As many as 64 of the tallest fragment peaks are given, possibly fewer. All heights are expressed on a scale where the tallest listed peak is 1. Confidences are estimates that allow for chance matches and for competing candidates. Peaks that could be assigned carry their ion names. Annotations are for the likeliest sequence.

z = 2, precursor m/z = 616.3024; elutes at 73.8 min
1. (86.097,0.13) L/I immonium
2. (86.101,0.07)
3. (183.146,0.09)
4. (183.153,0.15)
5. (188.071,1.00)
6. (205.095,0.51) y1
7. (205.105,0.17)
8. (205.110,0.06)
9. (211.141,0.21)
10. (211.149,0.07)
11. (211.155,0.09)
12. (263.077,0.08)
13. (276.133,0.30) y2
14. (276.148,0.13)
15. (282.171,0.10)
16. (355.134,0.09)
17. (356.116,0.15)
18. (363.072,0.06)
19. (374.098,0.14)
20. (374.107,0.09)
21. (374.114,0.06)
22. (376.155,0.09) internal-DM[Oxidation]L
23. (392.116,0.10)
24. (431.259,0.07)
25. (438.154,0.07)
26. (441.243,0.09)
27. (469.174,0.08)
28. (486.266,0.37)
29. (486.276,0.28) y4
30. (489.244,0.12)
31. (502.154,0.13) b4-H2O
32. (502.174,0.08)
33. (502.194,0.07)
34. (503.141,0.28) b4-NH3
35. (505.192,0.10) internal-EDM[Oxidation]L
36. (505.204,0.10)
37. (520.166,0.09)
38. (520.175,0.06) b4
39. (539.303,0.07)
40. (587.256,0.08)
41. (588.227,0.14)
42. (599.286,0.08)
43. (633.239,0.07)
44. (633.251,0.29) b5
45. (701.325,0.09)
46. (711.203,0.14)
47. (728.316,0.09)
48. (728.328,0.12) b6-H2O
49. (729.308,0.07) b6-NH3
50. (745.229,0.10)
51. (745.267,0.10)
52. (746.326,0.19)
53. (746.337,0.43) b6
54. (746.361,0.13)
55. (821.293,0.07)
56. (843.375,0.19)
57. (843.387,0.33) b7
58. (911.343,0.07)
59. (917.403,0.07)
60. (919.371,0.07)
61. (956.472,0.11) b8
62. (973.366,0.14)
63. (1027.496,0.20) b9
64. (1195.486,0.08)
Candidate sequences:
1. QEDM[Oxidation]LLPLAW	0.99
Modifications: oxidation on M4 | Elemental formula: C56H86N12O17S | Precursor error: -4.2 ppm | Matched intensity: 36% | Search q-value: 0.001 | Protein: Cyclin-C (CCNC, P24863) | Residues: 168-177 | Organism: Homo sapiens | Observed mass: 1230.590 Da | Order not shown by the fragments: Q1-M4

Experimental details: The material is from Homo sapiens. Non-denaturing cell lysis, MHC class I immunoaffinity purification with pan-HLA class I antibody W6/32, acid elution of peptides, fractionation into 9 peptide pools per line; DDA on a SCIEX TripleTOF 5600+. Conditions of this sample: strain: LCL 721.220; material: B-lymphoblast cell line; genotype: HLA-B*44:05 W147A mutant with tapasin; extract: MHC class I immunoaffinity purified peptides, acid eluted; fraction: 1. Undigested sample; no protease applied. Instrument for these spectra: TripleTOF 5600.